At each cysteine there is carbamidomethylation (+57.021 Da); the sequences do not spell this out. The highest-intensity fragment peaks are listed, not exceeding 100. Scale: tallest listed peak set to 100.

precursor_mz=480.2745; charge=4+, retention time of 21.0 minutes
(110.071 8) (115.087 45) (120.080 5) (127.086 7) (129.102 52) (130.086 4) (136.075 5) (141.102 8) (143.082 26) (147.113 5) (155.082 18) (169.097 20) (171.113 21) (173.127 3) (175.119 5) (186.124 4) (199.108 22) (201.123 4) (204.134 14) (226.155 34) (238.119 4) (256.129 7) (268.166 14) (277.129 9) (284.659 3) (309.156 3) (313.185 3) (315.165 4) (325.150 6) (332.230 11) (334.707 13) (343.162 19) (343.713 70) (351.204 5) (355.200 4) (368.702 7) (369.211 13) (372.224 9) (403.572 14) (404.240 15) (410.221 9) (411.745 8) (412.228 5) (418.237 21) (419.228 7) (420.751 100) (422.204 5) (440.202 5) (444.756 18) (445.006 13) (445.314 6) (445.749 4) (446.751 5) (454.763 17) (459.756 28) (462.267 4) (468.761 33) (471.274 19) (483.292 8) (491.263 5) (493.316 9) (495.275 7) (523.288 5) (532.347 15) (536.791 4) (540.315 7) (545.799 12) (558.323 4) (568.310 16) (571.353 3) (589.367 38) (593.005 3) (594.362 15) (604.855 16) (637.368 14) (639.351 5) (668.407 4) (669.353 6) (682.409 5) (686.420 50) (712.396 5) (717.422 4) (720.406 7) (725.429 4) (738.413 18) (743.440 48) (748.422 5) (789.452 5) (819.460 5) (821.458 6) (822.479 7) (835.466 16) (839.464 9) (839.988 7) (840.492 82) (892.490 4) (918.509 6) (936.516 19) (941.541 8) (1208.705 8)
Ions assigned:
- 147.113: y1 +K
- 204.134: y2 +G
- 332.230: y3 +K
- 445.314: y4 +L
- 532.347: y5 +S
- 589.367: y6 +G
- 686.420: y7 +P
- 343.713: y7(2+)
- 743.440: y8 +G
- 372.224: y8(2+)
- 840.492: y9 +P
- 420.751: y9(2+)
- 941.541: y10 +T
- 471.274: y10(2+)
- 1208.705: y13 +PAV
- 604.855: y13(2+)
- 403.572: y13(3+)
- 717.422: y15(2+) +PK
- 789.452: y17(2+) +GS
- 444.756: y19(4+) +PT
- 143.082: b2 +AA
- 129.102: y1-18
- 130.086: y1-17
- 186.124: y2-18
- 571.353: y6-18
- 668.407: y7-18
- 334.707: y7-18(2+)
- 725.429: y8-18
- 822.479: y9-18
- 411.745: y9-18(2+)
- 462.267: y10-18(2+)
- 115.087: a2
- 127.086: PG-28 internal
- 141.102: AP-28 internal
- 155.082: PG internal
- 169.097: AP internal
- 171.113: AV internal
- 173.127: VT-28 internal
- 199.108: PT internal
- 201.123: VT internal
- 226.155: PK internal
- 238.119: PTG-18 internal
- 256.129: PTG internal
- 268.166: PAV internal
- 309.156: PGPG internal
- 313.185: SPK internal
- 343.162: PTGS internal
- 355.200: VTPG internal
- 369.211: PAVT internal
- 483.292: PGSLK internal
- 493.316: PKPAV internal
- 523.288: PAVTPG internal
- 540.315: PGSLKG internal
- 568.310: PTGSPK internal
- 594.362: PKPAVT internal
- 445.006: y19(4+) iso1
Leading candidate: AAPTGSPKPAVTPGPGSLKGK (very high)
Explained intensity: 72% | Backbone bonds with an ion: 14 of 20 | Neutral mass: 1917.069 Da

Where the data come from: Sample details: run type: standard. Precursor fragmentation: HCD. Material: synthetic peptides.